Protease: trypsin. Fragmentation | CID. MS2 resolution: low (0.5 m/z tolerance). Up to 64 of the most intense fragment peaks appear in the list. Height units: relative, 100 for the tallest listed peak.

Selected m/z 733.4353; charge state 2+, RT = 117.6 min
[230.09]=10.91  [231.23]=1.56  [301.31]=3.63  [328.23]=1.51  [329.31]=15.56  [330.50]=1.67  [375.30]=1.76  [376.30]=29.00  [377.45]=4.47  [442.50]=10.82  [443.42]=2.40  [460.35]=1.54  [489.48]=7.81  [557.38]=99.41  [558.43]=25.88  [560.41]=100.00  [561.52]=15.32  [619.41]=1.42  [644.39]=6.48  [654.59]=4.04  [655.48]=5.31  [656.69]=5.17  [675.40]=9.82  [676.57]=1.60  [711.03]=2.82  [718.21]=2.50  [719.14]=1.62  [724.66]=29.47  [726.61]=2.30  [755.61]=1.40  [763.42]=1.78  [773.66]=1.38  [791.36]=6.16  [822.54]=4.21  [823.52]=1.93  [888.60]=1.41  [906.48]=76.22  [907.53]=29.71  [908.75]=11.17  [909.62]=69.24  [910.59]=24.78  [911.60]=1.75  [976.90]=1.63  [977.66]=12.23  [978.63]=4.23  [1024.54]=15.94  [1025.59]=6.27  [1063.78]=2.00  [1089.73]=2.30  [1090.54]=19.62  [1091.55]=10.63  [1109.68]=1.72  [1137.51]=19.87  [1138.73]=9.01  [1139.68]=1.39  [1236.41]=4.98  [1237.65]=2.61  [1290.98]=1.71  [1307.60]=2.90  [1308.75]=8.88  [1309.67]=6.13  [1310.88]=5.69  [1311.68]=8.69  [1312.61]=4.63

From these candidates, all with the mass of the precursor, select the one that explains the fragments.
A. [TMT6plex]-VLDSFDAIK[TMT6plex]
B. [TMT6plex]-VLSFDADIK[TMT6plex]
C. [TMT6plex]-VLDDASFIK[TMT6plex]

Chosen: A ([TMT6plex]-VLDSFDAIK[TMT6plex]). Compare the matched b and y ions: 16 for A, 11 for B and 10 for C.

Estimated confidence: 99%
Peaks accounted for:
y1+ 376.30
y2+ 489.48
y3+ 560.41
y4+ 675.40
y5+ 822.54
y6+ 909.62
y7+ 1024.54
y8+ 1137.51
b1+ 329.31
b2+ 442.50
b3+ 557.38
b4+ 644.39
b5+ 791.36
b6+ 906.48
b7+ 977.66
b8+ 1090.54
a1+ 301.31
p-H2O++ 724.66
y1+ isotope 377.45
b2+ isotope 443.42
b3+ isotope 558.43
y3+ isotope 561.52
y4+ isotope 676.57
y5+ isotope 823.52
b6+ isotope 907.53
y6+ isotope 910.59
b7+ isotope 978.63
y7+ isotope 1025.59
b8+ isotope 1091.55